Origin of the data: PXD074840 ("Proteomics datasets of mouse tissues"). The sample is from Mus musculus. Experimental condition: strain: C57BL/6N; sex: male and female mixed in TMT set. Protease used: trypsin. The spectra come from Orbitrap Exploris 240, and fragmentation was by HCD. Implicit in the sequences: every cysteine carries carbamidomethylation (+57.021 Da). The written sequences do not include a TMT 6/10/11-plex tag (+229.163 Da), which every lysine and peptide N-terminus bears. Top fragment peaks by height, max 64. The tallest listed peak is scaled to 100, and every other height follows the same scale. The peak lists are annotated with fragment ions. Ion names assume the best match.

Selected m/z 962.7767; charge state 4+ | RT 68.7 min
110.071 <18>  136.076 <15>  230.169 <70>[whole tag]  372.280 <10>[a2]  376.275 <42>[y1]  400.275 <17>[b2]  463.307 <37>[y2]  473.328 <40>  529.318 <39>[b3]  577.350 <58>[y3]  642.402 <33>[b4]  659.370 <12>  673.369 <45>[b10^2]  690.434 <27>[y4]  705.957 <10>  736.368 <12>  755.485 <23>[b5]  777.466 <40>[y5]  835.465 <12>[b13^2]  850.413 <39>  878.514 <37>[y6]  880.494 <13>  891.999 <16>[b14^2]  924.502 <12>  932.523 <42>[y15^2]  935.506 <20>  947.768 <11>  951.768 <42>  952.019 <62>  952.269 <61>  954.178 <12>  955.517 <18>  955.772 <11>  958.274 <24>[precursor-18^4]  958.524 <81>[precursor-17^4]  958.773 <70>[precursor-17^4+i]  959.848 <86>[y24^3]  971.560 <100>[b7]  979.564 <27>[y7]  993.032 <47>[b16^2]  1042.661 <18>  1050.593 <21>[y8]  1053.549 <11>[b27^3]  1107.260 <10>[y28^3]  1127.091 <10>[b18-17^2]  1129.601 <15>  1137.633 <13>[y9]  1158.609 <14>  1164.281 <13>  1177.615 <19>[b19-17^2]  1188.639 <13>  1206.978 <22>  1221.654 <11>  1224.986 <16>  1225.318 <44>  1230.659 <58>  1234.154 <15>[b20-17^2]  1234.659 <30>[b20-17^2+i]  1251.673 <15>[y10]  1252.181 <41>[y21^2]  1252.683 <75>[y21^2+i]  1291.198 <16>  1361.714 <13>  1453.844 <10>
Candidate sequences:
1. GLEILTDMSRPVQLSDRETLLNSATTSLNSK, firm, 99%
Mods: only the fixed ones | Calculated mass: 3847.0767 Da | Explained intensity: 65% | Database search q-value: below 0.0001